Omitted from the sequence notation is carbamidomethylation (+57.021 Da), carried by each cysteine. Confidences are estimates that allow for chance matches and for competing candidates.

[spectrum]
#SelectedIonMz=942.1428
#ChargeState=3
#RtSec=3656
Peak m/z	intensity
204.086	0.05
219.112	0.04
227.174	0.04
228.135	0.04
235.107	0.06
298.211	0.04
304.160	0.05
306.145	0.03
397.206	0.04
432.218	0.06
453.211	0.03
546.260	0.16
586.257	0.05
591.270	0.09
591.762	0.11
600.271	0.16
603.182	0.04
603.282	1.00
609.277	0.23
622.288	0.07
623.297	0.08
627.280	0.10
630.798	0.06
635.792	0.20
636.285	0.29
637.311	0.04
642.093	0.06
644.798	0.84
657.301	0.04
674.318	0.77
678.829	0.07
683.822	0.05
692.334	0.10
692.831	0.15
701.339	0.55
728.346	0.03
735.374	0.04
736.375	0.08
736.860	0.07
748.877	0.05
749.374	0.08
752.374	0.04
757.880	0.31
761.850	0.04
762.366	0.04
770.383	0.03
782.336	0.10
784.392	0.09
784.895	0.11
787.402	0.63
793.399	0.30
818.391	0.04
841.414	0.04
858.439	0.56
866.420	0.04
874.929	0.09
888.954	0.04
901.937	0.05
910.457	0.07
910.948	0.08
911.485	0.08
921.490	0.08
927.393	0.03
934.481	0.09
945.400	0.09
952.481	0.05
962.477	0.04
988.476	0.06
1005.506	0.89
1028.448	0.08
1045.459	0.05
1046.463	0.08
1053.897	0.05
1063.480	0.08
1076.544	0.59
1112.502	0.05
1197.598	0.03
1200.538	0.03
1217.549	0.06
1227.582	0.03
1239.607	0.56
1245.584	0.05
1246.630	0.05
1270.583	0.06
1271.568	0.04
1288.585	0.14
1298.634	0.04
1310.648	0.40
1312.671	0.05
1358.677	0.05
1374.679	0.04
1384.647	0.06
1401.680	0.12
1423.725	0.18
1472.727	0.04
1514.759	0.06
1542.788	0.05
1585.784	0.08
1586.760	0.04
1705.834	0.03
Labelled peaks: 219.112 = AF internal; 227.174 = LL internal; 235.107 = AY internal; 298.211 = ALL internal; 304.160 = y2+; 306.145 = AYA internal; 432.218 = y3+; 453.211 = AYAF internal; 546.260 = y4+; 586.257 = y5-NH3+; 600.271 = b11-H2O++; 603.282 = y5+; 609.277 = b11++; 635.792 = b12-H2O++; 636.285 = b12-NH3++; 644.798 = b12++; 674.318 = y6+; 692.334 = b13-H2O++; 692.831 = b13-NH3++; 701.339 = b13++; 748.877 = b14-H2O++; 749.374 = b14-NH3++; 757.880 = b14++; 770.383 = y7-NH3+; 782.336 = b8+; 784.392 = b15-H2O++; 784.895 = b15-H2O++ isotope; 787.402 = y7+; 793.399 = b15++; 841.414 = y8-NH3+; 858.439 = y8+; 866.420 = b16-NH3++; 874.929 = b16++; 901.937 = b17-NH3++; 910.457 = b17++; 927.393 = b9-H2O+; 945.400 = b9+; 988.476 = y9-NH3+; 1005.506 = y9+; 1028.448 = b10-H2O+; 1076.544 = y10+; 1217.549 = b11+; 1239.607 = y11+; 1270.583 = b12-H2O+; 1271.568 = b12-NH3+; 1288.585 = b12+; 1310.648 = y12+; 1384.647 = b13-NH3+; 1401.680 = b13+; 1423.725 = y13+; 1514.759 = b14+; 1585.784 = b15+
Assignment: EGSQGSHVYTK(carb)ALLAYAFALAGNQER, strong, 90%
Modified residues: carbamylation on K11
Molecular formula: C124H190N36O40
Monoisotopic mass: 2823.3940 Da
Backbone bonds with an ion: 16 of 25
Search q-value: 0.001
Protein: Alpha-2-macroglobulin (A2M, Q7SIH1)
Residues whose order the peaks leave open: E1-V8, T10-K11, E25-R26

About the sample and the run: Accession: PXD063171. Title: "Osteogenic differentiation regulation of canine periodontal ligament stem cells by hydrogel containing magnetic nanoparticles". Taxonomy: Canis lupus lupus. Peptides were produced with trypsin as the protease. The experiment used Q Exactive as its mass spectrometer.